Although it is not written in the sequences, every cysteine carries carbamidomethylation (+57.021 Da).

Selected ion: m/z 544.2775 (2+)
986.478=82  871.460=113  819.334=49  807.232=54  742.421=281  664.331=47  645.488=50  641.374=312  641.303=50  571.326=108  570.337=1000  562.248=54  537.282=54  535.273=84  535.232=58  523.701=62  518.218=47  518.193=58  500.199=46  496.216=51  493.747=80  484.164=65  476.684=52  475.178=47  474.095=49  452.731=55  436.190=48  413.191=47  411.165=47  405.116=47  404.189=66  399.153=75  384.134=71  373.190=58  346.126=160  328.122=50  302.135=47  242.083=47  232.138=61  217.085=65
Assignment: TDETAPAAVGR
Estimated confidence: 90%
Mods: none | Monoisotopic mass: 1086.5306 Da | Precursor error: +9.1 ppm | Bonds covered: 6 of 10 | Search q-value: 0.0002 | Neutral mass: 1086.540 Da
Ion assignments:
986.478=82[y10]  871.460=113[y9]  819.334=49[?]  807.232=54[?]  742.421=281[y8]  664.331=47[?]  645.488=50[?]  641.374=312[y7]  641.303=50[?]  571.326=108[?]  570.337=1000[y6]  562.248=54[?]  537.282=54[?]  535.273=84[prec-H2O 2+]  535.232=58[?]  523.701=62[?]  518.218=47[b5]  518.193=58[?]  500.199=46[b5-H2O]  496.216=51[?]  493.747=80[y10 2+]  484.164=65[?]  476.684=52[?]  475.178=47[?]  474.095=49[?]  452.731=55[?]  436.190=48[?]  413.191=47[?]  411.165=47[?]  405.116=47[?]  404.189=66[?]  399.153=75[?]  384.134=71[?]  373.190=58[?]  346.126=160[b3]  328.122=50[?]  302.135=47[internal-ETA]  242.083=47[?]  232.138=61[y2]  217.085=65[b2]

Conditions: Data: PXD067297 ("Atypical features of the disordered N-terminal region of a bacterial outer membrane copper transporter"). Sample: Caulobacter vibrioides NA1000. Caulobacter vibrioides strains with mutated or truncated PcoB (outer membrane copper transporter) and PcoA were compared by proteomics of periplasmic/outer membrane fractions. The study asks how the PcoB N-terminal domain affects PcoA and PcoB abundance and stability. Sample conditions: strain: NA1000; medium: PYE. Peptides were generated by digestion with trypsin. What were the spectra measured on? timsTOF Pro.